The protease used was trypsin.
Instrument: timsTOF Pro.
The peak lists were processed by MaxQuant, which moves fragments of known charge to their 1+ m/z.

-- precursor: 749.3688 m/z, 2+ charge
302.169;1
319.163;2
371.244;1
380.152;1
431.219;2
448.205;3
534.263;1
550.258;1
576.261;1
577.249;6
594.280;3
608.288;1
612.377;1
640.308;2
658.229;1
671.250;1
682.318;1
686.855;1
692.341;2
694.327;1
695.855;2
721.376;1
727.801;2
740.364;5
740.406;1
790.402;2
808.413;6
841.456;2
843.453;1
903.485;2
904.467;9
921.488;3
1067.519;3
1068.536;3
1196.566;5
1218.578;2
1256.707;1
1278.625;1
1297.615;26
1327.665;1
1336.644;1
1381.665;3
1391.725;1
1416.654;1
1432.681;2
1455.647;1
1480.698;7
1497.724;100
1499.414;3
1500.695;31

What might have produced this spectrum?
TVTEYK(hib)IEEDGK, probability 0.90

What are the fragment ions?
b3+	302.169
y3+	319.163
b4+	431.219
y4+	448.205
y8++	534.263
b5-H2O+	576.261
y5+	577.249
b5+	594.280
y10-H2O++	640.308
prec-H2O++	740.364
b6-H2O+	790.402
b6+	808.413
b7-H2O+	903.485
y7+	904.467
b7+	921.488
y8+	1067.519
y9+	1196.566
y10+	1297.615

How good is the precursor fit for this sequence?
-1.0 ppm, based on a calculated m/z of 749.3696.